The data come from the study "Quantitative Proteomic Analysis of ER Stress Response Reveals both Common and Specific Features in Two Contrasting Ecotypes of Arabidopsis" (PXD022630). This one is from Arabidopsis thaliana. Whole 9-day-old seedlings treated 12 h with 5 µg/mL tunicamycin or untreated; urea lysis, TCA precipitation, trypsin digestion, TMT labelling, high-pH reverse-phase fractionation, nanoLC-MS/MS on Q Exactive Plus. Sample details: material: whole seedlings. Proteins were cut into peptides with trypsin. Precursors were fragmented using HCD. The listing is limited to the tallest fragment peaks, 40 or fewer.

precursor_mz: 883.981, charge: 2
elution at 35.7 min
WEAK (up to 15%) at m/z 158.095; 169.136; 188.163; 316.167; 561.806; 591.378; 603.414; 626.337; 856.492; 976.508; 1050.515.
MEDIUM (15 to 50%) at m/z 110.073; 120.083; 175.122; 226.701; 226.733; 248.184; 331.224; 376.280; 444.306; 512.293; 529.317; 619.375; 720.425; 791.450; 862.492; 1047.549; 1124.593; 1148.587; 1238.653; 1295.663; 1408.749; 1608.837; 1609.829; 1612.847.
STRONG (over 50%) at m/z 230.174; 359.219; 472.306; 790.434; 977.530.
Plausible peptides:
1) (tmt)-ELFTAADFNPVSAR	99%
PTMs: a TMT 6/10/11-plex tag on the N-terminus
Neutral mass: 1765.947 Da
Residues whose order the peaks leave open: P10-A13
Peak assignments:
175.12,y1
529.32,y5
790.43,y7
976.51,y9
1047.55,y10
1148.59,y11
1295.66,y12
1408.75,y13
359.22,b1
472.31,b2
619.38,b3
720.43,b4
791.45,b5
862.49,b6
977.53,b7
1124.59,b8
1238.65,b9
158.10,y1-NH3
316.17,y3-NH3
512.29,y5-NH3
626.34,y6-NH3
331.22,a1
444.31,a2
591.38,a3
120.08,imm(F)
230.17,whole tag